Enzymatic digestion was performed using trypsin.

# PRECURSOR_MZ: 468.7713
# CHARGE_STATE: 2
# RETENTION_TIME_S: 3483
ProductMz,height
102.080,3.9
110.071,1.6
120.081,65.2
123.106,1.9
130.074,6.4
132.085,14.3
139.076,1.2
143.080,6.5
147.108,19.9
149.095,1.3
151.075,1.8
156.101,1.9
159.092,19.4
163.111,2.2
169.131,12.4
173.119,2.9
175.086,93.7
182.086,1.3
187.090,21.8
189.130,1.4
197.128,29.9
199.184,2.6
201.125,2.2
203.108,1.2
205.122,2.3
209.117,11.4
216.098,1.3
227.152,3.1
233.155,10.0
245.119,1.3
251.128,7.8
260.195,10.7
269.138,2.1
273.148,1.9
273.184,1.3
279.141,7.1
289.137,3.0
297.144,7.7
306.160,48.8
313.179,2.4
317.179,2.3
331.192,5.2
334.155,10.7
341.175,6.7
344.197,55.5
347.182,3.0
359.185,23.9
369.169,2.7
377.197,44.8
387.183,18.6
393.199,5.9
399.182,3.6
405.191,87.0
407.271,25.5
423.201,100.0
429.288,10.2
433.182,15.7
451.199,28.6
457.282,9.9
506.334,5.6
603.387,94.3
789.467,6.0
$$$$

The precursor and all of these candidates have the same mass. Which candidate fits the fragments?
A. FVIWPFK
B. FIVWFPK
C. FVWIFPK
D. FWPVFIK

Option D: FWPVFIK. Matched b and y ions: 1 for A, 1 for B, 1 for C and 5 for D.

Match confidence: firm, 98%
Ions assigned: 260.195 -> y2; 506.334 -> y4; 603.387 -> y5; 789.467 -> y6; 334.155 -> b2; 306.160 -> a2; 344.197 -> int. PVF; 457.282 -> int. PVFI; 120.081 -> F immonium; 159.092 -> W immonium